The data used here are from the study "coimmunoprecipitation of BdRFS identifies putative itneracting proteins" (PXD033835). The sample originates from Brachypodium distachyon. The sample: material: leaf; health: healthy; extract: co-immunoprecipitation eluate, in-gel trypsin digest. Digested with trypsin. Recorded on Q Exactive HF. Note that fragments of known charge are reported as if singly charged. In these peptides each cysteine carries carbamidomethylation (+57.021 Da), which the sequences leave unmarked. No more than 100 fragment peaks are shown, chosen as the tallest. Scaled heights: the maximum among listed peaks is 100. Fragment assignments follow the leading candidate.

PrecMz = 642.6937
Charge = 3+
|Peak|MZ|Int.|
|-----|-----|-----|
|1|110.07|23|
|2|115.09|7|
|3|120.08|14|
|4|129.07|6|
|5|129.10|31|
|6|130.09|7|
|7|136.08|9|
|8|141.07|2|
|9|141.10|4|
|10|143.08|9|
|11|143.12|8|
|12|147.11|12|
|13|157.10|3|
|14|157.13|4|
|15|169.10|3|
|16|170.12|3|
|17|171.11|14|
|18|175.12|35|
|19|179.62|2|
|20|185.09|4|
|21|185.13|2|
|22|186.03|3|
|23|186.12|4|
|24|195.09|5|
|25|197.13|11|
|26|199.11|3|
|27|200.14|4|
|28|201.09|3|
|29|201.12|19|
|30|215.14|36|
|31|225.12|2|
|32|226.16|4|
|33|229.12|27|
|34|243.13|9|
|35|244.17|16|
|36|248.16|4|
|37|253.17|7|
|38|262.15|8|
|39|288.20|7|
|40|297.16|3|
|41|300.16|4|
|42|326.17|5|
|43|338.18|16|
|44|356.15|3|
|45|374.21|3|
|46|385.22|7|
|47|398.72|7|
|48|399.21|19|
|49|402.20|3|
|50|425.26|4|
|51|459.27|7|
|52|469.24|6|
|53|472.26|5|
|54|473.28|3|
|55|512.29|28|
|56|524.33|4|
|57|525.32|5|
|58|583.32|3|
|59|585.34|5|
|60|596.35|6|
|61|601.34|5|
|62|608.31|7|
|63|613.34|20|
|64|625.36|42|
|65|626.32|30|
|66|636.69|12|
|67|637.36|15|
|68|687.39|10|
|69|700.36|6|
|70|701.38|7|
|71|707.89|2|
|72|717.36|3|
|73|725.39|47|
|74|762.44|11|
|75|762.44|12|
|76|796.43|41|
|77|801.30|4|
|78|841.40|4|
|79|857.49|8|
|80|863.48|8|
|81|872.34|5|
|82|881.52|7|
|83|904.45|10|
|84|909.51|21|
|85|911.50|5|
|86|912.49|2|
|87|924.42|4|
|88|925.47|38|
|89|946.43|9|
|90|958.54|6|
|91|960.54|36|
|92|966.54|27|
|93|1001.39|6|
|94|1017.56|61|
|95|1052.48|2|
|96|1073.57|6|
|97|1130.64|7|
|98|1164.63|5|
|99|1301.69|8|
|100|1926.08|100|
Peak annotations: 175.12 y(1), 262.15 y(2), 399.21 y(3), 512.29 y(4), 762.44 y(6), 863.48 y(7), 960.54 y(8), 1017.56 y(9), 1130.64 y(10), 601.34 y(11) 2+, 701.38 y(13) 2+, 525.32 b(5), 596.35 b(6), 725.39 b(7), 796.43 b(8), 398.72 b(8) 2+, 909.51 b(9), 966.54 b(10), 1164.63 b(12), 1301.69 b(13), 707.89 b(14) 2+, 472.26 y(8)-NH3 2+, 253.17 b(2)-NH3, 881.52 a(9), 636.69 prec-H2O 3+, 338.18 internal-LHS, 110.07 imm H
Sequences that fit:
  LRSPAAEALGPTHLLHSR 99%
Modified residues: none
Elemental formula: C84H140N28O24
Calculated monoisotopic mass: 1925.0595 Da
Explained intensity: 39%
From protein: Stress-response A/B barrel domain-containing protein (LOC100831009, I1GSF9)
Measured neutral mass: 1925.059 Da